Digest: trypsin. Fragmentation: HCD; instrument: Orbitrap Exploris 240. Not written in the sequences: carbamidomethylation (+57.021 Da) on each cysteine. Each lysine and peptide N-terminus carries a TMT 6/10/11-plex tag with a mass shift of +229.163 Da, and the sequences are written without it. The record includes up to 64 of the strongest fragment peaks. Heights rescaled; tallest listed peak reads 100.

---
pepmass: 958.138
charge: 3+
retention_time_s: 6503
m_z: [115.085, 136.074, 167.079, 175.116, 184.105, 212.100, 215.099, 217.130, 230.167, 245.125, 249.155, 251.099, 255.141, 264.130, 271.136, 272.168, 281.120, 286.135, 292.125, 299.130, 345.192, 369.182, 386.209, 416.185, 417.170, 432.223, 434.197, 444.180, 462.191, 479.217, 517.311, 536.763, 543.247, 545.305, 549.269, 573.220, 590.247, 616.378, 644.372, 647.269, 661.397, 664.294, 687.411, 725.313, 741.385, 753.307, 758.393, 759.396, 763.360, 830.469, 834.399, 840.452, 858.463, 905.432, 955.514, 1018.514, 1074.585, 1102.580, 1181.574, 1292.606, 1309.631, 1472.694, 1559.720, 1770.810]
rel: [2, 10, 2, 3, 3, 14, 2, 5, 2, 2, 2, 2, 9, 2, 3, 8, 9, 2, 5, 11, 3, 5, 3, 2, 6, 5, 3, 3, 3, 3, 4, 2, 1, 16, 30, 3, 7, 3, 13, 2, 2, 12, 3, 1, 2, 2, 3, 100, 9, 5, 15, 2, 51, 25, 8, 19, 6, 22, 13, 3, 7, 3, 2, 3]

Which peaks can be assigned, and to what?
mz,ion
759.396,b5
858.463,b6
549.269,y4
905.432,y8
1102.580,b8
1018.514,y9
545.305,b3
834.399,y7
212.100,int(PN)
644.372,b4
1181.574,y10
664.294,y5
299.130,int(PNS)
136.074,imm(Y)
255.141,y2-NH3
763.360,y6
281.120,int(PNS-H2O)
272.168,y2
955.514,b7
590.247,int(PNSYQ)
1309.631,y11
1074.585,a8
432.223,b2
830.469,a6
292.125,int(YQ)
369.182,y3-NH3
217.130,int(PF-CO)
517.311,a3
386.209,y3
1292.606,y11-NH3
1472.694,y12
345.192,b1
175.116,y1
184.105,int(PN-CO)
462.191,int(PNSY)
1770.810,y15
616.378,a4
264.130,int(YQ-CO)
230.167,intact tag
245.125,int(PF)
1559.720,y13
741.385,b5-H2O
251.099,int(SY)
753.307,int(PNSYQY)
215.099,int(VD)
647.269,y5-NH3
286.135,int(AVD)
840.452,b6-H2O
543.247,int(PFPNS)

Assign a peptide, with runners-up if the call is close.
DSLVDVPFPNSYQYIAAVDYNPR
Confidence in the match: 0.99

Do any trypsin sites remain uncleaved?
None.